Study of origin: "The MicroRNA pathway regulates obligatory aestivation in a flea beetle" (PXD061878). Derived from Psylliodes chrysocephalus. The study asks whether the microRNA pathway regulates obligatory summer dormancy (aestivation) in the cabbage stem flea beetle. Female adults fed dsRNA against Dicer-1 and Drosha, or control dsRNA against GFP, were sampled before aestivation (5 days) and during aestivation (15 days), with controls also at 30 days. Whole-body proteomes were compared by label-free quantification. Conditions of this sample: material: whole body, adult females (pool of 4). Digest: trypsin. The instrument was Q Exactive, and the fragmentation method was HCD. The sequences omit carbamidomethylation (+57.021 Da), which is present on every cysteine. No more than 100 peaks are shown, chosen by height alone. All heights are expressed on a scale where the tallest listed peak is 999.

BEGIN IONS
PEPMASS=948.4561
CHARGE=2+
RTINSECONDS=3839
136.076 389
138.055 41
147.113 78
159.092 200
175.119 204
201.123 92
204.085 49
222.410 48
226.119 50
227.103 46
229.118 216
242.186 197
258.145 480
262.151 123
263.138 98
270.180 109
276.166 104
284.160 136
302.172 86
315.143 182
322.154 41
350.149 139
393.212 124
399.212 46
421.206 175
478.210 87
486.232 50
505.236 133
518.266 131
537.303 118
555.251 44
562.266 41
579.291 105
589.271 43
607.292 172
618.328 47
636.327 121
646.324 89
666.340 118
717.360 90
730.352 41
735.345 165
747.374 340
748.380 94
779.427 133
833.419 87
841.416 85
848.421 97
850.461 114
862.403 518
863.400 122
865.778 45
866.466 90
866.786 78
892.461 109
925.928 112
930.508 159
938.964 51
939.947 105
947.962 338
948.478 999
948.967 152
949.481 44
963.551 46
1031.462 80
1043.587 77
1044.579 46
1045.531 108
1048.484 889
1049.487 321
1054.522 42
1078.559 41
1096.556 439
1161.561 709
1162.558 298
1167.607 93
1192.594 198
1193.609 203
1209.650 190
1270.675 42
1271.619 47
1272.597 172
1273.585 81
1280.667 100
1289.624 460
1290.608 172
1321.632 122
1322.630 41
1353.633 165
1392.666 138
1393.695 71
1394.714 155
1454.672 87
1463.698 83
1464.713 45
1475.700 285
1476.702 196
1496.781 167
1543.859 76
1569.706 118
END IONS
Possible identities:
#1 SGLYWQLWDTQNQTR, probability 99%
Modified residues: none; Explained intensity: 49%; Measured neutral mass: 1894.898 Da; Order taken from the database: S1-L3, N12-Q13
Fragment annotation:
136.076  imm(Y)
159.092  imm(W)
175.119  y1
258.145  b3
276.166  y2
315.143  int(WQ)
322.154  int(YW-CO)
350.149  int(YW)
393.212  a4
421.206  b4
478.210  int(YWQ)
518.266  y4
579.291  a5
589.271  b5-H2O
607.292  b5
646.324  y5
730.352  y6-NH3
735.345  b6
747.374  y6
748.380  y6 isotope
848.421  b7
862.403  y7
863.400  y7 isotope
939.947  p-NH3++
1031.462  y8-NH3
1048.484  y8
1049.487  y8 isotope
1161.561  y9
1162.558  y9 isotope
1271.619  y10-H2O
1272.597  y10-NH3
1289.624  y10
1475.700  y11
1476.702  y11 isotope
Apparently also in the isolation window: LANGFNAIGFSQGGQFLR (2+, m/z 948.99): y8 892.461, y10 1096.556, y12 1280.667, y13 1394.714